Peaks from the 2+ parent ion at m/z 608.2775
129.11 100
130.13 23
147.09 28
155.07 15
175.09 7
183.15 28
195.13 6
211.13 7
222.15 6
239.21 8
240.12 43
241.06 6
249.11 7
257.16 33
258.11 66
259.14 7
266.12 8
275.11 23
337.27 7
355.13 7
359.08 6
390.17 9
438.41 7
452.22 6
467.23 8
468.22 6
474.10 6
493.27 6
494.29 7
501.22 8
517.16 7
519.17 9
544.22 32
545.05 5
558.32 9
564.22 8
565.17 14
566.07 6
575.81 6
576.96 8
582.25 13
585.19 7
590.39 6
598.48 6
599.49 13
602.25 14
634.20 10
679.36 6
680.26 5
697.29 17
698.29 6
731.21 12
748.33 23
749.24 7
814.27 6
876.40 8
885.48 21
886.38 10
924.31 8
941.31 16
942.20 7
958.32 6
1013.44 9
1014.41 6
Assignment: (pyro)-QVEKNDEDQK [99%]
Calculated monoisotopic mass: 1214.5415 Da
Explained intensity: 58%
Backbone bonds with an ion: 8 of 9
Protein: Neuromodulin (Gap43, P07936)
Organism: Rattus norvegicus
Neutral mass: 1214.540 Da
Residues the ladder does not order: Q1-V2
Peaks accounted for: 129.11 (y1-H2O+) | 258.11 (y2-NH3+) | 257.16 (y2-H2O+) | 147.09 (y1+) | 183.15 (a2+) | 748.33 (y6+) | 275.11 (y2+) | 697.29 (b6+) | 941.31 (b8+) | 565.17 (b5-NH3+) | 582.25 (b5+) | 599.49 (prec-H2O++) | 731.21 (y6-NH3+) | 634.20 (y5+) | 390.17 (y3+) | 519.17 (y4+) | 501.22 (y4-H2O+) | 876.40 (y7+) | 924.31 (b8-NH3+) | 564.22 (b5-H2O+) | 211.13 (b2+) | 749.24 (y6+ iso1) | 942.20 (b8+ iso1) | 679.36 (b6-H2O+) | 468.22 (b4+) | 698.29 (b6+ iso1) | 566.07 (b5-NH3+ iso1)

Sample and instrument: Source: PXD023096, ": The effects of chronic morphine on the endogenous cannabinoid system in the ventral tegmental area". Organism: Rattus norvegicus. Sample conditions: strain: Sprague Dawley; material: ventral tegmental area tissue; extract: RIPA lysate, SDS-PAGE in-gel trypsin digest. Tandem mass spectra were obtained on Orbitrap Fusion Lumos. The fragment scans are low resolution (about ±0.5 m/z).